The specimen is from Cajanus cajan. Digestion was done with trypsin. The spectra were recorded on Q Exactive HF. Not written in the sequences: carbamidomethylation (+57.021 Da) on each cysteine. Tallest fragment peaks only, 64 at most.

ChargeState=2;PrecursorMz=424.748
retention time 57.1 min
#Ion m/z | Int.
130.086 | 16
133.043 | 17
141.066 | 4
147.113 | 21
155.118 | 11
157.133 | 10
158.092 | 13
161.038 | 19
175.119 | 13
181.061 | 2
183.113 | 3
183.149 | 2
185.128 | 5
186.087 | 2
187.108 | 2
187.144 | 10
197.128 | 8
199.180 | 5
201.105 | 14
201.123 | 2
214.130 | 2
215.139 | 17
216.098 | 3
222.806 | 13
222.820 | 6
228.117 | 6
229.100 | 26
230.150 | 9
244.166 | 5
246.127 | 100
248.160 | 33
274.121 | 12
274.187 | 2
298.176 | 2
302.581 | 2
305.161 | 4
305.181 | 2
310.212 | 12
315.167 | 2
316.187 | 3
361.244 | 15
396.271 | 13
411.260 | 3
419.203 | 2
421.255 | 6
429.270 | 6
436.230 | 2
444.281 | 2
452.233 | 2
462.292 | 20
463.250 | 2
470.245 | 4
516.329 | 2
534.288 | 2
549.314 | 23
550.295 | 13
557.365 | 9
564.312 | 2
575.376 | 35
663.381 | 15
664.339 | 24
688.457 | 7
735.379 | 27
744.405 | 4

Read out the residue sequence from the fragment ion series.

The 2+ precursor ion, m/z 424.748, has neutral mass 847.481 Da.

y ladder, read from the C-terminal end, beginning with water plus a proton (19.018):
y1 147.113: +128.095 = K
y2 248.160: +101.047 = T
y3 361.244: +113.084 = L/I
y4 462.292: +101.048 = T
y5 575.376: +113.084 = L/I
y6 688.457: +113.081 = L/I
Last y -> MH+ (whole peptide): 160.03 = C(+57.02)

The spectrum matches CILTLTK, whose calculated mass is 847.484 Da. The steps do not tell L from I, so the letters chosen there are not shown by the ladders.

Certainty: confident, 99%
Fragment ions: a2+ 246.127 | y5+ 575.376 | y2+ 248.160 | y1+ 147.113 | y4+ 462.292 | a1+ 133.043 | internal LT 215.139 | y1-NH3+ 130.086 | y3+ 361.244 | b2+ 274.121 | internal LT-CO 187.144 | y2-H2O+ 230.150 | y5-H2O+ 557.365 | internal LT-H2O 197.128 | y6+ 688.457 | internal LTLT 429.270 | b4-H2O+ 470.245 | internal TLT 316.187 | y4-H2O+ 444.281 | internal TLT-H2O 298.176